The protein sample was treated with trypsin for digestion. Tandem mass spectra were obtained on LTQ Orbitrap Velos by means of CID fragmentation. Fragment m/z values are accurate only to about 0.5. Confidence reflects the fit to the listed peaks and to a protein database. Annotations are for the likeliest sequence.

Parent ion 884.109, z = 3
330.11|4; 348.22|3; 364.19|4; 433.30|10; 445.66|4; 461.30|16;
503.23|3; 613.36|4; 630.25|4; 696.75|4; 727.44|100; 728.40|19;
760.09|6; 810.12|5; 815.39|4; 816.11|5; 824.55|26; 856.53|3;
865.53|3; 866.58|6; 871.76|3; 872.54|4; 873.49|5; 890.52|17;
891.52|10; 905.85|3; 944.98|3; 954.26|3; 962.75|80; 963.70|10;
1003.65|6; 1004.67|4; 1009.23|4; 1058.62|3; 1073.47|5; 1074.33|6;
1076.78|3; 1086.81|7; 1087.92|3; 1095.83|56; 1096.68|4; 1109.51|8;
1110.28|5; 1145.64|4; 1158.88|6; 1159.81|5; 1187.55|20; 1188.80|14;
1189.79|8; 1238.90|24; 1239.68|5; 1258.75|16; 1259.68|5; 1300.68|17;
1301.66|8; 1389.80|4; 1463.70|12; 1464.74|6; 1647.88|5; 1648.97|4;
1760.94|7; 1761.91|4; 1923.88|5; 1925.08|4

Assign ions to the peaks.
727.44,y6
364.19,y6++
890.52,y7
810.12,y13++
1095.83,y19++
348.22,b3
461.30,b4
1145.64,b11
1258.75,b12
1389.80,b13
760.09,b14++
1647.88,b15
824.55,b15++
1760.94,b16
1923.88,b17
962.75,b17++
1238.90,b22++
613.36,y5-NH3
873.49,y7-NH3
433.30,a4
728.40,y6 M+1
891.52,y7 M+1
1259.68,b12 M+1
1648.97,b15 M+1
1761.91,b16 M+1
1925.08,b17 M+1

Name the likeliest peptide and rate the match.
#1 LSFIPSDSGQLIMEELYPNNQVR (99%)

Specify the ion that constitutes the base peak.
m/z: 727.44 | Ion: y6 | Description: the last 6 residues (PNNQVR), charge 1+

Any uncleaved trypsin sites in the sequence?
No.

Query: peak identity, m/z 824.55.
The peak at m/z 824.55 belongs to b15++, i.e. the first 15 residues (LSFIPSDSGQLIMEE), charge 2+.